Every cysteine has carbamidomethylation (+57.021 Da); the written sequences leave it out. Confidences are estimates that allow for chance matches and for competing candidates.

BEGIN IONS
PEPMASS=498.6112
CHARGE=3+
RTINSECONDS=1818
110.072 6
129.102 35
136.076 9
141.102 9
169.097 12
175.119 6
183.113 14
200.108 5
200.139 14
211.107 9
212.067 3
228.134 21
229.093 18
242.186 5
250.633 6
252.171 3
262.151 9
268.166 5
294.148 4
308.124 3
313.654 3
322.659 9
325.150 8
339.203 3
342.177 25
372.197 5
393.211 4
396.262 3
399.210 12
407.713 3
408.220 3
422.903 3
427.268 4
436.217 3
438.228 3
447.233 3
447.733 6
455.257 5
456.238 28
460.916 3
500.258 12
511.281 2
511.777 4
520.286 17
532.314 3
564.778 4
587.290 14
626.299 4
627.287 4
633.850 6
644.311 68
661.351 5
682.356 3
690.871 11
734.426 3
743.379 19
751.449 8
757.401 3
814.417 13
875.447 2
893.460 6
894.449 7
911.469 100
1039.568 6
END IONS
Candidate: LNNLKPAVGSTHSR (99%)
PTMs: none; Chemical formula: C63H108N22O20; Calculated mass: 1492.8110 Da; Error: +0.5 ppm; Share of listed intensity explained: 84%; Backbone bonds with an ion: 13 of 13; From protein: Large ribosomal subunit protein uL15 (rplO, D8E042); Location: 3-16; Taxon: Segatella baroniae; Order not shown by the fragments: none
Peak labels: {"911.469": "y9", "644.311": "y6", "456.238": "y9++", "342.177": "b3", "228.134": "b2", "743.379": "y7", "229.093": "int. NN", "520.286": "y10++", "200.139": "a2", "587.290": "y5", "814.417": "y8", "399.210": "y3", "500.258": "y4", "169.097": "int. PA", "690.871": "y13++", "262.151": "y2", "322.659": "y6++", "211.107": "b2-NH3", "141.102": "int. PA-CO", "751.449": "b7", "325.150": "b3-NH3", "894.449": "y9-NH3", "110.072": "immonium H", "633.850": "y12++", "1039.568": "y10", "893.460": "y9-H2O", "250.633": "y4++", "175.119": "y1", "268.166": "int. PAV", "242.186": "int. LK", "200.108": "y3++", "455.257": "b4", "372.197": "y7++", "627.287": "y6-NH3", "626.299": "y6-H2O", "294.148": "y5++", "511.777": "y10-NH3++", "427.268": "a4", "682.356": "y13-NH3++", "734.426": "b7-NH3", "422.903": "y12+++", "396.262": "int. KPAV", "407.713": "y8++", "447.233": "y9-H2O++", "460.916": "y13+++", "313.654": "y6-H2O++", "511.281": "y10-H2O++"}

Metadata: The sample originates from Segatella baroniae B14. Conditions of this sample: strain: B14; material: cells; medium: M2-B. Proteins were subjected to digestion with trypsin. How were the spectra acquired? On Q Exactive HF, using HCD.